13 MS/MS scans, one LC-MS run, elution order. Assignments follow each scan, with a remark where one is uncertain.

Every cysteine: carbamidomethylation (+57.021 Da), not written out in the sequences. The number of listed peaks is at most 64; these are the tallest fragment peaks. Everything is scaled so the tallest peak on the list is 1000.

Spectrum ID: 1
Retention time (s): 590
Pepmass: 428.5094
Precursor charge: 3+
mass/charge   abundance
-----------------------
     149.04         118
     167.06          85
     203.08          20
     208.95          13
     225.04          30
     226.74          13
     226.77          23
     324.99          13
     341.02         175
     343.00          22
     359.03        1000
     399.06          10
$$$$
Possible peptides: none found
Neutral mass: 1282.506 Da

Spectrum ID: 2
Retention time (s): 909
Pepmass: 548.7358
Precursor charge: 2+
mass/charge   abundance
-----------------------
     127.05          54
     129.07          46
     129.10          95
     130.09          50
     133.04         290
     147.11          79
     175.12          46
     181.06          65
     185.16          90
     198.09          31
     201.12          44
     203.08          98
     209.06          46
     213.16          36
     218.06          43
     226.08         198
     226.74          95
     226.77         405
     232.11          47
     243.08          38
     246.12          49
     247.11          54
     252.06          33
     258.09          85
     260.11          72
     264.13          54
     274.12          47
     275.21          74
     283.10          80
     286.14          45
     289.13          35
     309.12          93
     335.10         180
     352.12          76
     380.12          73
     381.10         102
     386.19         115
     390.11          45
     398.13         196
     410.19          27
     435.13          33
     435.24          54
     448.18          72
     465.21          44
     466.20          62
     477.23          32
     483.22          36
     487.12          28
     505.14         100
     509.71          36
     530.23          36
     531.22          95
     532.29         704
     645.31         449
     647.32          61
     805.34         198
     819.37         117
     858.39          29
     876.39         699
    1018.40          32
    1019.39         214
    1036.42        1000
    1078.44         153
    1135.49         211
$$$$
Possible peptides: {"QYCPAGNMR": "80%", "anything else": "20%"}
Neutral mass: 1095.457 Da
Marked peaks: 133.04 -> imm. C(cam), 175.12 -> y1, 264.13 -> a2, 274.12 -> b2-H2O, 289.13 -> y2-NH3, 435.13 -> b3-NH3, 477.23 -> y4, 645.31 -> y6, 805.34 -> y7

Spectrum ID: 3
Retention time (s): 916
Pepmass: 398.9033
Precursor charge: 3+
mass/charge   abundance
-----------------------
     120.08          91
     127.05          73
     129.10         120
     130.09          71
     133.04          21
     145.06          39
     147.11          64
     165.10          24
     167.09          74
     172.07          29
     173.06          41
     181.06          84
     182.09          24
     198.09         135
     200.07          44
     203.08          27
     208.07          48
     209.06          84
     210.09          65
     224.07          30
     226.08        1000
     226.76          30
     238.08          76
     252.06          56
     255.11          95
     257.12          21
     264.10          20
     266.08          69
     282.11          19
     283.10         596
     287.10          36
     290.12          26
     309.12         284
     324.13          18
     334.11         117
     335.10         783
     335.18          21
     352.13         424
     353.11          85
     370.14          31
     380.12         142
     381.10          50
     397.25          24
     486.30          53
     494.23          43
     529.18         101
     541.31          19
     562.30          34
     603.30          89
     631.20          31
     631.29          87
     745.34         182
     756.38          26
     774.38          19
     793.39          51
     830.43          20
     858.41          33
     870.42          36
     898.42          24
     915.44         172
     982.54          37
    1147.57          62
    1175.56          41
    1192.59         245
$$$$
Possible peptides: {"IVDLHNSLRK": "35%", "anything else": "65%"}
Neutral mass: 1193.688 Da
Marked peaks: 129.10 -> y1-H2O, 130.09 -> y1-NH3, 147.11 -> y1, 486.30 -> y4-NH3, 541.31 -> y9^2+, 982.54 -> y8

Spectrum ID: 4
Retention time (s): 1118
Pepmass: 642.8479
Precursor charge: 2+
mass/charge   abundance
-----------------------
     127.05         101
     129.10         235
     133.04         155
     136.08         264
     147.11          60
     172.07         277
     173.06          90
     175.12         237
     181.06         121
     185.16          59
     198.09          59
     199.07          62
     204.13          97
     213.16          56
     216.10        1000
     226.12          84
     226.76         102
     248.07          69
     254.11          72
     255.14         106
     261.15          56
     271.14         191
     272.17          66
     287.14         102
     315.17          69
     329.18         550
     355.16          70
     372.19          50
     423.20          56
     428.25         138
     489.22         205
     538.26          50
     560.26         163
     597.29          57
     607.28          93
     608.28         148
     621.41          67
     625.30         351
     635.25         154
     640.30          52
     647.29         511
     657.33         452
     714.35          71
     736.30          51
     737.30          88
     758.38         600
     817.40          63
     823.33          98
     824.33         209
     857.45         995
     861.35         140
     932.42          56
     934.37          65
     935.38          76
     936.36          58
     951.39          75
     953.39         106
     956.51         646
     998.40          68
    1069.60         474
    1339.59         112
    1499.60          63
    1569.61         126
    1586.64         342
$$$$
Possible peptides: {"SQLVVTPEQQR": "99%"}
Calculated monoisotopic mass: 1283.6834 Da
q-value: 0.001
Neutral mass: 1283.681 Da
Cleavage: one end was not made by the enzyme
Marked peaks: 175.12 -> y1, 185.16 -> internal-LV-CO, 198.09 -> b2-H2O, 199.07 -> b2-NH3, 213.16 -> internal-LV, 216.10 -> b2, 329.18 -> b3, 355.16 -> internal-PEQ, 428.25 -> b4, 640.30 -> y5-NH3, 657.33 -> y5, 758.38 -> y6, 857.45 -> y7, 956.51 -> y8, 1069.60 -> y9

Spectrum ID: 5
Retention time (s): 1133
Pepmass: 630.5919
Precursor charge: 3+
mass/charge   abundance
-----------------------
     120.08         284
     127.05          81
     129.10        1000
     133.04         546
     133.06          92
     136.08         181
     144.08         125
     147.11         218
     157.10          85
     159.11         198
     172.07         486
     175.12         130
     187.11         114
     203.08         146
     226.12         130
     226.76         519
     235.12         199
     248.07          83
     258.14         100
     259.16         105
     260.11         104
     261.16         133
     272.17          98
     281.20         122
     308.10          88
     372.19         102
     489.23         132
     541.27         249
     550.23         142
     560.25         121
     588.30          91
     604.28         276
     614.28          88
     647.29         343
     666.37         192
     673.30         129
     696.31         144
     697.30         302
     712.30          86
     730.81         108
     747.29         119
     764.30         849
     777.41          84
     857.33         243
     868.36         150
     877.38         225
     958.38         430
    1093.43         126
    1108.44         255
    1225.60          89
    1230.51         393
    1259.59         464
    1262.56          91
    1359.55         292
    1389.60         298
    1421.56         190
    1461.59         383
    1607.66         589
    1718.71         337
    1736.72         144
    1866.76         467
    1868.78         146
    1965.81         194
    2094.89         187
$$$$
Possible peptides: {"QMQSECPATCFCQ[+0.9840]NK": "40%", "anything else": "60%"}
Neutral mass: 1888.754 Da
Marked peaks: 120.08 -> imm. F, 129.10 -> y1-H2O, 133.04 -> imm. C(cam), 147.11 -> y1, 260.11 -> b2, 261.16 -> y2, 372.19 -> y3-H2O, 550.23 -> y4, 697.30 -> y5, 857.33 -> y6, 958.38 -> y7

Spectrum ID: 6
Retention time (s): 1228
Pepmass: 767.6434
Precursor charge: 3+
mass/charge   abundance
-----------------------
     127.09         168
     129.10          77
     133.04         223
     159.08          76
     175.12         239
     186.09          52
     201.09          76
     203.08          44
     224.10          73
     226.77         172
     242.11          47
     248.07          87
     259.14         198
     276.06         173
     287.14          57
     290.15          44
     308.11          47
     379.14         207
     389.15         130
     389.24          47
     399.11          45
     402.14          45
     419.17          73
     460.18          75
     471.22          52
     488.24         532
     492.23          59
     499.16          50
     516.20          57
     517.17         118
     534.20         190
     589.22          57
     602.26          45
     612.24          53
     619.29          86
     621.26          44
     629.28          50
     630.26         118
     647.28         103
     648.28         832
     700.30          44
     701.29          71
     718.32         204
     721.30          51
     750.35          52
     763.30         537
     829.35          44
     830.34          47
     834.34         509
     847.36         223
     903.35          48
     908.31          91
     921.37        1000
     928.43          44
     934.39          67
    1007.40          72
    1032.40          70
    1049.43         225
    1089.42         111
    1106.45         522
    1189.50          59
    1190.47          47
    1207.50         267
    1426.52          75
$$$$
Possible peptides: {"SECDIAESCTGQSPECPTDR picked at isotope +2": "70%", "anything else": "30%"}
Neutral mass: 2299.908 Da (M+2 peak)
Marked peaks: 133.04 -> imm. C(cam), 175.12 -> y1, 287.14 -> internal-TGQ, 290.15 -> y2, 389.15 -> internal-CDI, 460.18 -> internal-CDIA, 471.22 -> y4-NH3, 488.24 -> y4, 630.26 -> y5-H2O, 648.28 -> y5

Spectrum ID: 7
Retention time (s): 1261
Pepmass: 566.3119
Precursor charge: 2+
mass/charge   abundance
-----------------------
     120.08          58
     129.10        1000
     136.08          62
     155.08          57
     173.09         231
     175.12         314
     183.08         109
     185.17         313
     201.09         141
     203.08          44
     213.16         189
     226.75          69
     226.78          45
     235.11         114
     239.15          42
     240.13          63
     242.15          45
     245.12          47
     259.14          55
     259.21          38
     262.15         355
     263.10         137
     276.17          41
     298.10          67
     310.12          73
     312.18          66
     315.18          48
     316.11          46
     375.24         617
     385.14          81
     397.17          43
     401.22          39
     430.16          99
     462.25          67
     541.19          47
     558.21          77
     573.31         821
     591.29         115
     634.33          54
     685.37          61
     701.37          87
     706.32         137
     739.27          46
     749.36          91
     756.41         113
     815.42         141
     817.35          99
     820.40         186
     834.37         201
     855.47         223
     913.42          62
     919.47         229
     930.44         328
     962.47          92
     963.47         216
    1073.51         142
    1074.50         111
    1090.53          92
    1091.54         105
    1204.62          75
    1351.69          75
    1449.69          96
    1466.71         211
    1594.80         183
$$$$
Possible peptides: {"VIVADNVM[+15.9949]VR": "85%", "anything else": "15%"}
Calculated monoisotopic mass: 1130.6118 Da
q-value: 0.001
Neutral mass: 1130.609 Da
Cleavage: one end was not made by the enzyme
Marked peaks: 175.12 -> y1, 185.17 -> a2, 213.16 -> b2, 634.33 -> y5, 749.36 -> y6, 820.40 -> y7, 855.47 -> y8-CH4SO, 919.47 -> y8

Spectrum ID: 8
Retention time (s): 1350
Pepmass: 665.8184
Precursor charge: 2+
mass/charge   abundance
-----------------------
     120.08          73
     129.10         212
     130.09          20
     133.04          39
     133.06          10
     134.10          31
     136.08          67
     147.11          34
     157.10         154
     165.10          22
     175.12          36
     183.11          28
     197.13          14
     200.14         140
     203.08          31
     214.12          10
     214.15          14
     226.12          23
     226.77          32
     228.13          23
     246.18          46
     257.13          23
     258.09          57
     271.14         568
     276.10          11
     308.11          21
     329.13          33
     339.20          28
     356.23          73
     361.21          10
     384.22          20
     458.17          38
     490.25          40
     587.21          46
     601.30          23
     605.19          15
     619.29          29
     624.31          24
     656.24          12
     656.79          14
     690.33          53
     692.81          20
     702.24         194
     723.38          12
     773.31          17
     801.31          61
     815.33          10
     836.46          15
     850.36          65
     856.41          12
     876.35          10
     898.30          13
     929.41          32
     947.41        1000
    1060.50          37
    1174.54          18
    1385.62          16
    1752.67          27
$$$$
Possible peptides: {"GVNIPCAEEDVK": "99%"}
Calculated monoisotopic mass: 1329.6235 Da
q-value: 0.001
Neutral mass: 1329.622 Da
Cleavage: one end was not made by the enzyme
Marked peaks: 129.10 -> a2, 130.09 -> y1-NH3, 133.04 -> imm. C(cam), 147.11 -> y1, 157.10 -> b2, 200.14 -> internal-NI-CO, 214.12 -> internal-VN, 228.13 -> internal-NI, 246.18 -> y2, 258.09 -> internal-PC, 271.14 -> b3, 329.13 -> internal-PCA, 356.23 -> a4, 361.21 -> y3, 384.22 -> b4, 458.17 -> internal-PCAE, 490.25 -> y4, 587.21 -> internal-PCAEE, 619.29 -> y5, 690.33 -> y6, 702.24 -> internal-PCAEED, 850.36 -> y7, 929.41 -> y8-H2O, 947.41 -> y8, 1060.50 -> y9, 1174.54 -> y10

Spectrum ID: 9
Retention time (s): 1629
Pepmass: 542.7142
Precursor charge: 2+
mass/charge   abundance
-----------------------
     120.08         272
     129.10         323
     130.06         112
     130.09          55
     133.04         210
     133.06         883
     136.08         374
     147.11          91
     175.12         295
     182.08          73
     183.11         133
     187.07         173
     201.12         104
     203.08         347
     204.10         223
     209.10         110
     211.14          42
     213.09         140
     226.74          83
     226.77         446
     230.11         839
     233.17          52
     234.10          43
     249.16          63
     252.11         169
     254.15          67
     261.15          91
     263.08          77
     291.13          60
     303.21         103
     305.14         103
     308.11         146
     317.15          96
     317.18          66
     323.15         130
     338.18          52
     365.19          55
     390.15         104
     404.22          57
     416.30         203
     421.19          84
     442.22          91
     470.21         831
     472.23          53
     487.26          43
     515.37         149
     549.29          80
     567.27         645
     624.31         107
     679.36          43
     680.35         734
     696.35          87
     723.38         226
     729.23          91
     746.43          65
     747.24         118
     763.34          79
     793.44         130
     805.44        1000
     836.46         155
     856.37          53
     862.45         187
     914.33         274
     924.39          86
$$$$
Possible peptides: unassigned
Neutral mass: 1083.414 Da

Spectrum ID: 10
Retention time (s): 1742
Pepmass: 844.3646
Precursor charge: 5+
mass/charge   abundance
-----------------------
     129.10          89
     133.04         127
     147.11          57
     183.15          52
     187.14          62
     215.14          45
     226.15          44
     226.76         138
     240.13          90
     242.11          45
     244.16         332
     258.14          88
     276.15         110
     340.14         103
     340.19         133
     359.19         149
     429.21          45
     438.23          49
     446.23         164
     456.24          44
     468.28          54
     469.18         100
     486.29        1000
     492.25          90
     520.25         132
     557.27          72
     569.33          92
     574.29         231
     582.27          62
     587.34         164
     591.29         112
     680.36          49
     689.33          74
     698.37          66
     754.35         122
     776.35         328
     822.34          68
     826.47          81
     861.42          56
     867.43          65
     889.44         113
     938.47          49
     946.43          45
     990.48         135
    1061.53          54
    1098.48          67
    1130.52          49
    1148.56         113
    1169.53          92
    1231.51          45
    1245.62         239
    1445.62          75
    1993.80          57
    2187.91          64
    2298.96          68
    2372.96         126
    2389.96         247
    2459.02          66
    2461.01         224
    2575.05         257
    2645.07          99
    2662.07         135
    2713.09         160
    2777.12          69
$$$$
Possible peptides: {"MAHELGYNLGIDHDRDSCSCGANSCIM[+15.9949]SATVSDQPSSR picked at isotope +3": "55%", "anything else": "45%"}
Neutral mass: 4216.787 Da (M+3 peak)
Marked peaks: 133.04 -> imm. C(cam), 340.14 -> b3, 429.21 -> y4-NH3, 446.23 -> y4, 469.18 -> b4, 574.29 -> y5, 582.27 -> b5, 591.29 -> b11-H2O^2+, 689.33 -> y6, 776.35 -> y7

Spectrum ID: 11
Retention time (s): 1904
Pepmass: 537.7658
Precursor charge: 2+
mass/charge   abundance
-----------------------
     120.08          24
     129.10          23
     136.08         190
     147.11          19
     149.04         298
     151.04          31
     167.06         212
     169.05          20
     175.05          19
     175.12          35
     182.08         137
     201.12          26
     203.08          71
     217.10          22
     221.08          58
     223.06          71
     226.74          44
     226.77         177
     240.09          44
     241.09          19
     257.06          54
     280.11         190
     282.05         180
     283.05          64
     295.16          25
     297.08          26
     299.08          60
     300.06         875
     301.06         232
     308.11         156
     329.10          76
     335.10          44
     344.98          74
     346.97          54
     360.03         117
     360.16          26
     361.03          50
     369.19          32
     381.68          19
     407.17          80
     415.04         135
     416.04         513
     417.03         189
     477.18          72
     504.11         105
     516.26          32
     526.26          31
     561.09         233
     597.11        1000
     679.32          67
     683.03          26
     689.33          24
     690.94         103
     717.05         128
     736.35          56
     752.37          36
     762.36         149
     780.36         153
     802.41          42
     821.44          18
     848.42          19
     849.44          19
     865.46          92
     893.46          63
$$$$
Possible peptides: {"RPDFYTLY": "60%", "anything else": "40%"}
Neutral mass: 1073.517 Da
Marked peaks: 120.08 -> imm. F, 136.08 -> imm. Y, 182.08 -> y1, 295.16 -> y2, 369.19 -> b3, 381.68 -> b6-H2O^2+, 516.26 -> b4, 679.32 -> b5, 752.37 -> a6, 762.36 -> b6-H2O, 780.36 -> b6, 865.46 -> a7, 893.46 -> b7

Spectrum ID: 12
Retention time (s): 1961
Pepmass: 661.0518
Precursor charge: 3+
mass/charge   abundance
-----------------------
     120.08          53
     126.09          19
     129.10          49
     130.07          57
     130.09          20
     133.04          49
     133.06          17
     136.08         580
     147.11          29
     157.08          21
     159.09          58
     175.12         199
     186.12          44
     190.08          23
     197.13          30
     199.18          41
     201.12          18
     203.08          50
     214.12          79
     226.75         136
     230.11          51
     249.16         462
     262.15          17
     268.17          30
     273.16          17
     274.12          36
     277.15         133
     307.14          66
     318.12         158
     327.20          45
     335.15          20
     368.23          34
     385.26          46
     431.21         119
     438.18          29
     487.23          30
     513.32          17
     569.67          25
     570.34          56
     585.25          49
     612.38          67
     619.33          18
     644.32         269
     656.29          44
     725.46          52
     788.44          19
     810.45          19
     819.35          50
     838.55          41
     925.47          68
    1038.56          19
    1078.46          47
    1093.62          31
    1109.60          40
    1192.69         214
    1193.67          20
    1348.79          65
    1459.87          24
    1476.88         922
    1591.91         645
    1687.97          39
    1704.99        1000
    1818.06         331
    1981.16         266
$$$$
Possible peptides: {"YLIDKRPPCILNIPLR": "75%", "anything else": "25%"}
Neutral mass: 1980.134 Da
Marked peaks: 133.04 -> imm. C(cam), 136.08 -> imm. Y, 175.12 -> y1, 249.16 -> a2, 274.12 -> internal-CI, 277.15 -> b2, 368.23 -> y3-NH3, 385.26 -> y3, 513.32 -> internal-IDKR, 612.38 -> y5, 725.46 -> y6, 838.55 -> y7, 1192.69 -> y10, 1348.79 -> y11, 1459.87 -> y12-NH3, 1476.88 -> y12, 1591.91 -> y13, 1687.97 -> y14-NH3, 1704.99 -> y14, 1818.06 -> y15

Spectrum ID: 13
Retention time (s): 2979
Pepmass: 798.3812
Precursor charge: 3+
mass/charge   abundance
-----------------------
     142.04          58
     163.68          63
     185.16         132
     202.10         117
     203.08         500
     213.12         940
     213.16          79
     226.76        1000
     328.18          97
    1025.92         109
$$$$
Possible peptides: {"VIDYN[+0.9840]TWIESVIAGNTAATCPP": "25%", "VIDYNTWIESVIAGN[+0.9840]TAATCPP": "25%", "anything else": "50%"}
Neutral mass: 2392.122 Da
Marked peaks for the first candidate: 185.16 -> a2, 213.12 -> y2, 213.16 -> b2, 328.18 -> b3

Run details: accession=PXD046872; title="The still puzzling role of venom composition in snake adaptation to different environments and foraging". Conditions of this sample: material: venom (pooled per species); extract: in-solution tryptic digest (FASP); setting: wild-caught, Amazon rainforest. The peptides result from digestion with trypsin. For these measurements the instrument was Orbitrap Exploris 480.